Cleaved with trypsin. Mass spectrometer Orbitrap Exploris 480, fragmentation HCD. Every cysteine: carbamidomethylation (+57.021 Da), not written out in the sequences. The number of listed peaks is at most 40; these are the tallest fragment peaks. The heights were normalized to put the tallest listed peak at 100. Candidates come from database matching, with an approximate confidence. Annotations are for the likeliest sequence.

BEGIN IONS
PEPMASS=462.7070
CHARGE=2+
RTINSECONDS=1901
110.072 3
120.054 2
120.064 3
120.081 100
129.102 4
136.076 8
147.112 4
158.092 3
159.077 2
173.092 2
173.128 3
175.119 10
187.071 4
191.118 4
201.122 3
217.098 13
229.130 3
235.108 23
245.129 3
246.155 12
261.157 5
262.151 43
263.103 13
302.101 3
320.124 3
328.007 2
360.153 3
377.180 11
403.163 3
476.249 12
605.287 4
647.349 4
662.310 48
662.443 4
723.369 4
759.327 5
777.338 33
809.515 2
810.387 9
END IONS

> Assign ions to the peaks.
120.08 (imm(F)), 158.09 (y1-NH3), 159.08 (int. GE-CO), 175.12 (y1), 187.07 (int. GE), 235.11 (a2), 262.15 (y2), 263.10 (b2), 302.10 (int. DGE), 320.12 (b3), 360.15 (y3-NH3), 377.18 (y3), 476.25 (y4), 605.29 (y5), 662.31 (y6), 759.33 (y7-H2O), 777.34 (y7)

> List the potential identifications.
* FDGEVDSR, probability 99%